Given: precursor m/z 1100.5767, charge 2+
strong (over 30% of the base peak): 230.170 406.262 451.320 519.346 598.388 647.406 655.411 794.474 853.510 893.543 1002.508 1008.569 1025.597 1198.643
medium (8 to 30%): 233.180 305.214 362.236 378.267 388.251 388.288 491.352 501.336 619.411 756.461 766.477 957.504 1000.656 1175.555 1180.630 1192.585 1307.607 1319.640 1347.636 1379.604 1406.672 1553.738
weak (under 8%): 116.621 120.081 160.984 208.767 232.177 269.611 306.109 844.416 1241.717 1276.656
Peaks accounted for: y1 = 451.320, y2 = 598.388, y3 = 655.411, y4 = 756.461, y5 = 853.510, y6 = 1002.508, y7 = 1192.585, y8 = 1307.607, y9 = 1406.672, y10 = 1553.738, b1 = 406.262, b2 = 519.346, b3 = 647.406, b4 = 794.474, b5 = 893.543, b6 = 1008.569, b7 = 1198.643, b8 = 1347.636, y7-17 = 1175.555, b2-18 = 501.336, b7-18 = 1180.630, a1 = 378.267, a2 = 491.352, a3 = 619.411, a4 = 766.477, a8 = 1319.640, internal DW[+3.9949] = 306.109, immonium F = 120.081, cleaved tag = 305.214
Suggested sequence: [+304.2071]-TIQFVDW[+3.9949]C[+45.9877]PTGFK[+304.2071] (prob. 40%)
Precursor neutral mass: 2199.139 Da

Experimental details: The sample originates from Mus musculus. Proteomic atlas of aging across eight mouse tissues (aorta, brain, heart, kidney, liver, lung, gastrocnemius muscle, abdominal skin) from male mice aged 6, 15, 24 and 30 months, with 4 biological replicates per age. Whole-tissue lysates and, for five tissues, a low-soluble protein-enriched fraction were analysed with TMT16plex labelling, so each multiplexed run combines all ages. The peptides result from digestion with trypsin. The instrument was Orbitrap Fusion Lumos.